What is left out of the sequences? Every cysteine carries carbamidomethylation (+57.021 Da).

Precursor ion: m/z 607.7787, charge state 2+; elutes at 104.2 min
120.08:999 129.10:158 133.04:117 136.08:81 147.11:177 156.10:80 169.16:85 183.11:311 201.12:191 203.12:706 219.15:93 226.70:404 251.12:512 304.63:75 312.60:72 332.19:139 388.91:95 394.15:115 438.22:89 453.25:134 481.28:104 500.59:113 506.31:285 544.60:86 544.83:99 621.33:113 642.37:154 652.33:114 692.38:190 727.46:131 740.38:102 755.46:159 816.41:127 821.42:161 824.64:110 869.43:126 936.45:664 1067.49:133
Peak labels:
ion	m/z
y4	506.31
y5	621.33
y6	692.38
y7	821.42
y8	936.45
y9	1067.49
b3	394.15
a2	251.12
Imm-F	120.08
Proposed peptide: FMDEADAFLR
P(correct): 99%
PTMs: none
Formula: C54H79N13O17S
Matched intensity: 42%
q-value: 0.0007
Protein: ATPase family AAA domain-containing protein 3B (ATAD3B, Q5T9A4)
Location: 409-418
Measured neutral mass: 1213.543 Da
Termini: one end was not made by the enzyme
Order not shown by the fragments: A7-R10

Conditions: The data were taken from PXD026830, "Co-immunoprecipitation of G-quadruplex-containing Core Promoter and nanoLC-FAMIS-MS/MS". Species: Homo sapiens. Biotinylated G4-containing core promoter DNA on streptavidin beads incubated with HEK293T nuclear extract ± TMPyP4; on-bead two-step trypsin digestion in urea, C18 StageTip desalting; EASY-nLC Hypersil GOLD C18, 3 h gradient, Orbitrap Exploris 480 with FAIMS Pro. Recorded for this sample: strain: HEK293T; material: nuclear extract; extract: pull-down with biotinylated G4-containing core promoter DNA; treatment: vehicle (DMSO). Digest: trypsin. Acquired on Orbitrap Exploris 480 with HCD.